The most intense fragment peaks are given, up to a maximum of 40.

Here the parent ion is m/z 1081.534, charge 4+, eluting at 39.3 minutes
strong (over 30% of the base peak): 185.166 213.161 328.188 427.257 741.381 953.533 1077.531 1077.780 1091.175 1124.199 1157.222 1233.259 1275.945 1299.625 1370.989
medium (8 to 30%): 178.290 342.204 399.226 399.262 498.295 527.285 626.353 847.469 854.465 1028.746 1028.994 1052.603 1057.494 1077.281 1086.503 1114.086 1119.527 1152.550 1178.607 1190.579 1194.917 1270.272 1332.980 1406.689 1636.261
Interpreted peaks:
ion	m/z
y(15)++	847.469
y(20)++	1114.086
y(21)++	1178.607
y(28)+++	1057.494
y(29)++	1636.261
y(29)+++	1091.175
y(30)+++	1124.199
y(31)+++	1157.222
y(32)+++	1194.917
y(33)+++	1233.259
y(34)+++	1275.945
y(35)+++	1299.625
y(37)+++	1370.989
b(2)	213.161
b(3)	328.188
b(4)	427.257
b(5)	498.295
b(6)	626.353
b(7)	741.381
b(8)	854.465
b(9)	953.533
b(10)	1052.603
a(2)	185.166
a(4)	399.262
precursor-NH3++++	1077.281
precursor-NH3++++ 13C	1077.531
precursor-NH3++++ 13C2	1077.780
Candidate peptides:
  LVDVAQDLVVTEDDC[Carbamidomethyl]GTHEGIMMTPVIE[Methyl]GGDVKEPLRDR (10%)
  LVDVAQDLVVTEDDC[Carbamidomethyl]GTHEGIMMTPVIEGGDVKE[Methyl]PLRDR (10%)
  LVDVAQDLVVTEDDC[Carbamidomethyl]GTHEGIMMTPVIEGGDVKEPLR[Methyl]DR (5%)

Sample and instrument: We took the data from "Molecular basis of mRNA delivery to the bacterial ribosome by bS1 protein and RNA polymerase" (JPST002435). The analysed material came from Escherichia coli. Recorded for this sample: fraction: peptide SEC fraction 5. Proteins were digested with trypsin. Data were collected with HCD fragmentation on Orbitrap Fusion Lumos.